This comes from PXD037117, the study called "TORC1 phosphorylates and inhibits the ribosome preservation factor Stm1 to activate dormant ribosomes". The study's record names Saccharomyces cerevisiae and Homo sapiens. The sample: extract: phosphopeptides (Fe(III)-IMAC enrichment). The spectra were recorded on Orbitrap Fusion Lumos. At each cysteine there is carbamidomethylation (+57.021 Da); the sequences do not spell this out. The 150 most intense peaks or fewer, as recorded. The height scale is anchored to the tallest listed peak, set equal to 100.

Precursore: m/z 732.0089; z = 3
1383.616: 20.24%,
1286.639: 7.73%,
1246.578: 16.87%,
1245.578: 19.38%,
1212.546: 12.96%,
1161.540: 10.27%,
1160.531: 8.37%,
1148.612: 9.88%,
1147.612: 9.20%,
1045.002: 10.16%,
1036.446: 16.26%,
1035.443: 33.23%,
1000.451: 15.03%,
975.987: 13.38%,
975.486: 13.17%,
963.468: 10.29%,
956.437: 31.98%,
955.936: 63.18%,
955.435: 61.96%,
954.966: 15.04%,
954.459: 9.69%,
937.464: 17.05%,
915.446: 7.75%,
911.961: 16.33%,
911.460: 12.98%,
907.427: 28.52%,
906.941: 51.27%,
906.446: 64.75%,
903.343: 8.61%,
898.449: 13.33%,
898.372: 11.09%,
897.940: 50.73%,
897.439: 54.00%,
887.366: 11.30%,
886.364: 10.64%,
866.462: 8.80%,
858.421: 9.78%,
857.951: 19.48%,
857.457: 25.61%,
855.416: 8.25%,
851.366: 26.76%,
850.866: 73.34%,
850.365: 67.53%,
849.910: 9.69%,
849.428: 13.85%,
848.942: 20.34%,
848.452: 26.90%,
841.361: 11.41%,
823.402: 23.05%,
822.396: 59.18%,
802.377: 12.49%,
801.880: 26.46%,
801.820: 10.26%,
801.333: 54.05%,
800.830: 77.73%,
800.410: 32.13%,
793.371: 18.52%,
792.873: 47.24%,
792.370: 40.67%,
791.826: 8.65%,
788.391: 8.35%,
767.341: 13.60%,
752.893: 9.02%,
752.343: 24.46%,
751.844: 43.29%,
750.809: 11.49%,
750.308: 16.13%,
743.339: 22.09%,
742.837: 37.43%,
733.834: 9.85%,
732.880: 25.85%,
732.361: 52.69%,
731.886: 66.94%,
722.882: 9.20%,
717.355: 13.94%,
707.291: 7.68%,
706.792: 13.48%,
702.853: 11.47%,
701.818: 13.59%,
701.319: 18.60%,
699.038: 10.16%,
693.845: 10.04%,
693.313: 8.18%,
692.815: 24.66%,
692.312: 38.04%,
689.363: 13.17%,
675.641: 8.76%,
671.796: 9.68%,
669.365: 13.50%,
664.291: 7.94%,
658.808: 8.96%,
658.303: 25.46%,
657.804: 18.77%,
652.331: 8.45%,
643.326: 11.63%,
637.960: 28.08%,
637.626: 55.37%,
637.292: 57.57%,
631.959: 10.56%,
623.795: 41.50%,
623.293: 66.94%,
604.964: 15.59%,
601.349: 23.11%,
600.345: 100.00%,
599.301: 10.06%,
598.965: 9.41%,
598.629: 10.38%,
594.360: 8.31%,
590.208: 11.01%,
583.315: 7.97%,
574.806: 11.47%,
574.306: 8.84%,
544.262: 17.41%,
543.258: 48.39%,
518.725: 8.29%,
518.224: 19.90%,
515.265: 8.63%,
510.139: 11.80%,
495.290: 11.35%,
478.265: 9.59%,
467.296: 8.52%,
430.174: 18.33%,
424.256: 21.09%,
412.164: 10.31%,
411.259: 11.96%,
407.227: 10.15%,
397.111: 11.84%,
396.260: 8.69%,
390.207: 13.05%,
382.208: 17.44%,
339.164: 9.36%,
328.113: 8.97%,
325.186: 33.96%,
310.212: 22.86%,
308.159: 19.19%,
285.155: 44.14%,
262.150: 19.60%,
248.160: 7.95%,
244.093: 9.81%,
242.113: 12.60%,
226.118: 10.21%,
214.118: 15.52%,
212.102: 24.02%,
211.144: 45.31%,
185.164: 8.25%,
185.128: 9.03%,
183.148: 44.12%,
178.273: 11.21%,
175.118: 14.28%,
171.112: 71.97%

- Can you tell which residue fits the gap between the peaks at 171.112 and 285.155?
  Spacing 114.043 -> asparagine (N), residue mass 114.043.

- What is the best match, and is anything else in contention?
  AVNPLVTSS(ph)PIHMS(ph)PLQSR
Match probability: 99%

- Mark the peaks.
  175.118,y1
262.150,y2
390.207,y3
600.345,y5
767.341,y6
1035.443,y8
518.224,y8 2+
1245.578,y10
623.293,y10 2+
706.792,y11 2+
750.308,y12 2+
800.830,y13 2+
850.365,y14 2+
955.435,y16 2+
637.292,y16 3+
171.112,b2
285.155,b3
382.208,b4
495.290,b5
594.360,b6
583.315,y5-NH3
669.365,y6-H3PO4
800.410,y7-H3PO4
937.464,y8-H3PO4
574.306,y10-H3PO4 2+
657.804,y11-H3PO4 2+
701.319,y12-H3PO4 2+
751.844,y13-H3PO4 2+
791.826,y13-H2O 2+
841.361,y14-H2O 2+
906.446,y16-H3PO4 2+
963.468,y17-H3PO4 2+
478.265,b5-NH3
467.296,a5
183.148,PL-CO internal
211.144,PL internal
212.102,NP internal
214.118,VN internal
310.212,PLV internal
325.186,NPL internal
411.259,PLVT internal
424.256,VNPL internal
518.725,y8 2+ iso1
574.806,y10-H3PO4 2+ iso1
601.349,y5 iso1
623.795,y10 2+ iso1
637.626,y16 3+ iso1
637.960,y16 3+ iso2
658.303,y11-H3PO4 2+ iso1
658.808,y11-H3PO4 2+ iso2
701.818,y12-H3PO4 2+ iso1
707.291,y11 2+ iso1
750.809,y12 2+ iso1
752.343,y13-H3PO4 2+ iso1
801.333,y13 2+ iso1
850.866,y14 2+ iso1
851.366,y14 2+ iso2
906.941,y16-H3PO4 2+ iso1
955.936,y16 2+ iso1
956.437,y16 2+ iso2
1036.446,y8 iso1
1246.578,y10 iso1